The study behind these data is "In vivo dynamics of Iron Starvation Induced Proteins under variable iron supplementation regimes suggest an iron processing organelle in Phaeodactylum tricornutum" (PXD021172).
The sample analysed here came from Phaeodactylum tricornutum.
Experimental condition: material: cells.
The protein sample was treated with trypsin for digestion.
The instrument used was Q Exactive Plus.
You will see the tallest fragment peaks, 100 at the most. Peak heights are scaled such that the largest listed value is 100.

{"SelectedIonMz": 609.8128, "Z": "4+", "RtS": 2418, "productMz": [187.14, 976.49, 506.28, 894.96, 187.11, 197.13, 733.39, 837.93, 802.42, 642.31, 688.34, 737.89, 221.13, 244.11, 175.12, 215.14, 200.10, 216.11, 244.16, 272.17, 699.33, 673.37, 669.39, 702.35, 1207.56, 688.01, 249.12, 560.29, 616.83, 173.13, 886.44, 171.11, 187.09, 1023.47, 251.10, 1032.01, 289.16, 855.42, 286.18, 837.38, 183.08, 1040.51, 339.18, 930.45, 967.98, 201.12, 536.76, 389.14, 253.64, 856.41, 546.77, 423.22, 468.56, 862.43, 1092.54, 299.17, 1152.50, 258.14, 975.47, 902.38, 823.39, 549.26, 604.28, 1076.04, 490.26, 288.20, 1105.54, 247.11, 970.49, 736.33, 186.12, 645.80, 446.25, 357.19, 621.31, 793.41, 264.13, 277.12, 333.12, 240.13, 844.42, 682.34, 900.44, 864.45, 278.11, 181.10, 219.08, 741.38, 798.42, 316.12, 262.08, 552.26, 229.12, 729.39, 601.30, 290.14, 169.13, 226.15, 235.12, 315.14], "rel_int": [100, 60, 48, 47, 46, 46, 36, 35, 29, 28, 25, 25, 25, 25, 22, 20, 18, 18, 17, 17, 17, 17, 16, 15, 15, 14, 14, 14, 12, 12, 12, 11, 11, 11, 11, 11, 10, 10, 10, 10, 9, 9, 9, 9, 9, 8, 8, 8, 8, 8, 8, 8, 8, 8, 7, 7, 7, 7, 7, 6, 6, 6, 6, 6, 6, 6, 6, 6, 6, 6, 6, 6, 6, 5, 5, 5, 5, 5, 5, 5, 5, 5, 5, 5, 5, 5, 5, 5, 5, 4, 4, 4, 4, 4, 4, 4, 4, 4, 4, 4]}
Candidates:
1. SVVAQYNAEELLSKREEVSER 99%
Modifications: none; Mass error: -2.9 ppm; Backbone bonds with an ion: 13 of 20; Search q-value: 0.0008; Protein: Prohibitin (PTTT1_LOCUS23297, A0A8J9S9C4); Residues: 130-150; Residues whose order the peaks leave open: S1-V2, S13-E17, V18-E20
Interpreted peaks: [(175.12, "y1"), (187.11, "b2"), (286.18, "b3"), (299.17, "internal VAQ"), (490.26, "y4"), (560.29, "y9^2+"), (601.30, "y5-H2O"), (616.83, "y10^2+"), (673.37, "y11^2+"), (729.39, "y12-NH3^2+"), (737.89, "y12^2+"), (793.41, "y13-H2O^2+"), (802.42, "y13^2+"), (837.93, "y14^2+"), (894.96, "y15^2+"), (967.98, "y16-NH3^2+"), (976.49, "y16^2+"), (1032.01, "y17-NH3^2+"), (1040.51, "y17^2+"), (1076.04, "y18^2+")]
Looks chimeric with: GWAM(ox)NVEWTDDPHPR (3+, m/z 609.60): b2 244.11, y2 272.17, b3 315.14, y4 506.28, y5 621.31, y6 736.33, y7 837.38, y8 1023.47, y9 1152.50